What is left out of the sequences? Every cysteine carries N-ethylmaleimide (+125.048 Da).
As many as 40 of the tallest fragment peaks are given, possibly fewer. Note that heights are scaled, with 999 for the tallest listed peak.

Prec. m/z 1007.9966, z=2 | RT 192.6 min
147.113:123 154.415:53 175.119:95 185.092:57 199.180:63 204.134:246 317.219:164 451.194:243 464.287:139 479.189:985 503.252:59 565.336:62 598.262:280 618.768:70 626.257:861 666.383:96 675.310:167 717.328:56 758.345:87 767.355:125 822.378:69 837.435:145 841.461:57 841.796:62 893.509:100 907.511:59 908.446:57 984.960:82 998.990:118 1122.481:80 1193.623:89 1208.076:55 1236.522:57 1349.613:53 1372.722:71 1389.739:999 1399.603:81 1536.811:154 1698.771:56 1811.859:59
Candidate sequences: {"(+26.02)-EGEHFPVNADNLTTFLGK": "80%", "other": "20%"}
Explained peaks: 147.113 = y1, 185.092 = a2, 204.134 = y2, 317.219 = y3, 451.194 = a4, 464.287 = y4, 479.189 = b4, 565.336 = y5, 598.262 = a5, 618.768 = b11^2, 626.257 = b5, 666.383 = y6, 675.310 = b12^2, 767.355 = b14-H2O^2, 822.378 = b7, 837.435 = y15^2, 893.509 = y8, 998.990 = precursor-H2O^2, 1122.481 = b10, 1193.623 = y11, 1236.522 = b11, 1349.613 = b12, 1372.722 = y13-NH3, 1389.739 = y13, 1536.811 = y14, 1698.771 = b15, 1811.859 = b16

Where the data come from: The sample under study is from Drosophila melanogaster. Sample details: strain: S2R+; material: cells; genotype: control knockdown (lacZ dsRNA). Protease for the digest: trypsin. Note that the data were acquired on Q Exactive Plus with HCD fragmentation.